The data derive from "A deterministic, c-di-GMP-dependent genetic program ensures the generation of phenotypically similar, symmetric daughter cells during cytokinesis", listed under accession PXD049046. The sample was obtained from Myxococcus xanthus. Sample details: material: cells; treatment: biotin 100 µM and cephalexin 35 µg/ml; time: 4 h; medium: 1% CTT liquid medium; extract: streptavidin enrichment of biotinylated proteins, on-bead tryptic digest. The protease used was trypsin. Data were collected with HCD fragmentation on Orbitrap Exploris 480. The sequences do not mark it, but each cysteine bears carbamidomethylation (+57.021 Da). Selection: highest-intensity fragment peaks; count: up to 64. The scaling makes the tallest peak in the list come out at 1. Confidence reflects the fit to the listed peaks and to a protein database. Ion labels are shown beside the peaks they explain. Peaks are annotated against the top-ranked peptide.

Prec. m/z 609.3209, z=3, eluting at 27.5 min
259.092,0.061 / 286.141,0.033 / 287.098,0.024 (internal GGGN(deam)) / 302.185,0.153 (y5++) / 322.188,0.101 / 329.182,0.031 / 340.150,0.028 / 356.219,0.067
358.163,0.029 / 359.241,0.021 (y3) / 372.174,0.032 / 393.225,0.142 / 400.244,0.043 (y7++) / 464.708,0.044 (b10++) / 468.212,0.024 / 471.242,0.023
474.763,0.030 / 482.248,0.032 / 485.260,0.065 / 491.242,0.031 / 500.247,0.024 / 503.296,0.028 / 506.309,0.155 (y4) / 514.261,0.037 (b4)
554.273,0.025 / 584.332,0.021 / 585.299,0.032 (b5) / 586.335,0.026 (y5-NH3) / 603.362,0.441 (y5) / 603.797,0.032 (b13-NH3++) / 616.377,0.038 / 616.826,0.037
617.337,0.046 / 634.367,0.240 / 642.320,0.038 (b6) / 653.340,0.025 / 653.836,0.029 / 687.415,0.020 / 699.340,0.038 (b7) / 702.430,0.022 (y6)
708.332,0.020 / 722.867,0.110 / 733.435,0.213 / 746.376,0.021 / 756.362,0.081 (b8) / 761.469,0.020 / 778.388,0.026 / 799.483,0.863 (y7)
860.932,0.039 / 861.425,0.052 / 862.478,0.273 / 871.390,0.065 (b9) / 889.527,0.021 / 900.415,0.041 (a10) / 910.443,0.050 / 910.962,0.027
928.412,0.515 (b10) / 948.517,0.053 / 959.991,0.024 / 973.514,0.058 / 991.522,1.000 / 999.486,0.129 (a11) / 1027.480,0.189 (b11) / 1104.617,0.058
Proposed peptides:
1) ERLDAGGGN(deam)GVPVPFALR (prob. 99%)
Elemental formula: C80H128N24O25 | Explained intensity: 47% | Backbone bonds with an ion: 12 of 17 | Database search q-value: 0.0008 | Measured neutral mass: 1824.941 Da | Residues the ladder does not order: E1-D4, A16-R18